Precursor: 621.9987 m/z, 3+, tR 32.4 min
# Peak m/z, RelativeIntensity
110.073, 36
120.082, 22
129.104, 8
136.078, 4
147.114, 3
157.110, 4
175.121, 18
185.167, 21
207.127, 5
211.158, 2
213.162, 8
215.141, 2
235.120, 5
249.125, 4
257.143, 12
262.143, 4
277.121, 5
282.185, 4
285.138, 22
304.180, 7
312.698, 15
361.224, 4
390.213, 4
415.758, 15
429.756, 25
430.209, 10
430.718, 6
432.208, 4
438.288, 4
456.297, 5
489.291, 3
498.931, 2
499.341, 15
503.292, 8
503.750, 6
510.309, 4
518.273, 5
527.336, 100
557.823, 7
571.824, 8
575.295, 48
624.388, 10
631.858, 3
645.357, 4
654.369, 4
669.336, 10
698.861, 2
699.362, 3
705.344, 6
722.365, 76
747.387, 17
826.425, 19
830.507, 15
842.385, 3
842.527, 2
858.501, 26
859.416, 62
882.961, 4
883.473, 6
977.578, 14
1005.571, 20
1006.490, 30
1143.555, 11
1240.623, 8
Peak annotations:
110.073 Imm-H
120.082 Imm-F
157.110 y1-H2O+
175.121 y1+
185.167 int. VL-CO
207.127 int. PH-CO
213.162 int. VL
235.120 int. PH
257.143 int. HF-CO
285.138 int. HF
304.180 b6-NH3++
312.698 b6++
361.224 b7++
390.213 y3+
429.756 b8++
432.208 int. FHF
438.288 b4-H2O+
456.297 b4+
499.341 a5+
503.292 b9++
503.750 y8++
510.309 b5-NH3+
518.273 y4+
527.336 b5+
571.824 b10++
575.295 y5+
624.388 b6+
645.357 b11++
669.336 y11++
705.344 y6-NH3+
722.365 y6+
830.507 a8+
858.501 b8+
859.416 y7+
977.578 a9+
1005.571 b9+
1006.490 y8+
1143.555 y9+
1240.623 y10+
Assignment: RVLSAPPHFHFGQTNR - very strong, 99%
Molecular formula: C84H126N28O21
Calculated mass: 1862.9652 Da
Explained intensity: 83%
Protein match: Elongation factor 1-gamma (EEF1G, P26641)
Measured neutral mass: 1862.974 Da
Order not shown by the fragments: R1-S4, T14-N15

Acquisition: This one is from Homo sapiens. Fragment ions were generated by HCD.